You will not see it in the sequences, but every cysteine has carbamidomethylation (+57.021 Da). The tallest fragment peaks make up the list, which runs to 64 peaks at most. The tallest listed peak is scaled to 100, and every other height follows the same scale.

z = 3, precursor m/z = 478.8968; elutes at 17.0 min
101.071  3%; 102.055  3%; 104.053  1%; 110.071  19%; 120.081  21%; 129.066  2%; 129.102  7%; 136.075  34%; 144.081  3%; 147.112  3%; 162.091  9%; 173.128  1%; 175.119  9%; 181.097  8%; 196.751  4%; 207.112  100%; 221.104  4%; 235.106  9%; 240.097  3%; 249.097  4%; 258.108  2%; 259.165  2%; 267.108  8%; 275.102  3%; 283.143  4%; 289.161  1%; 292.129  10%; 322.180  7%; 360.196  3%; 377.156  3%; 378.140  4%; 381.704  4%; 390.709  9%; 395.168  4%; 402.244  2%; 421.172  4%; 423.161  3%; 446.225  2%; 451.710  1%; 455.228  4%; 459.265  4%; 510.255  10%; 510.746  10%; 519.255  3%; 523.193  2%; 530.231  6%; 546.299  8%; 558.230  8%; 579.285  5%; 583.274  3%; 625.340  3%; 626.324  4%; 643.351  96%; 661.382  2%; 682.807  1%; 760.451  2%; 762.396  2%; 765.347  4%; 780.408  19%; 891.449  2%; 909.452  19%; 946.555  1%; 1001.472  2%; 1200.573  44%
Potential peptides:
  SFYQEHPSVANR, probability 0.99
PTMs: none
Theoretical neutral mass: 1433.6688 Da
Error: -0.1 ppm
From protein: RNA helicase (SMACR_02116, A0A8S8ZMQ4)
Location: 24-35
Residues whose order the peaks leave open: S1-F2
Peak assignments: 101.071 is imm Q, 102.055 is imm E, 110.071 is imm H, 120.081 is imm F, 136.075 is imm Y, 175.119 is y1, 207.112 is a2, 235.106 is b2, 240.097 is int. QE-H2O, 249.097 is int. EH-H2O, 258.108 is int. QE, 267.108 is int. EH, 289.161 is y2, 292.129 is int. YQ, 322.180 is y6++, 360.196 is y3, 377.156 is int. QEH-H2O, 381.704 is y7-H2O++, 390.709 is y7++, 395.168 is int. QEH, 421.172 is int. YQE, 446.225 is y8-H2O++, 455.228 is y8++, 459.265 is y4, 510.255 is y9-H2O++, 510.746 is y9-NH3++, 519.255 is y9++, 546.299 is y5, 558.230 is int. YQEH, 625.340 is y6-H2O, 626.324 is y6-NH3, 643.351 is y6, 762.396 is y7-H2O, 780.408 is y7, 891.449 is y8-H2O, 909.452 is y8, 1200.573 is y10

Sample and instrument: The biological source of the sample is Sordaria macrospora. Sample conditions: strain: R19027 (wild type); genotype: wild type; genome: PRJNA391581; material: mycelium; time: 7 days; medium: BMM liquid medium; method: trypsin digestion, pH 8. The protease here was trypsin.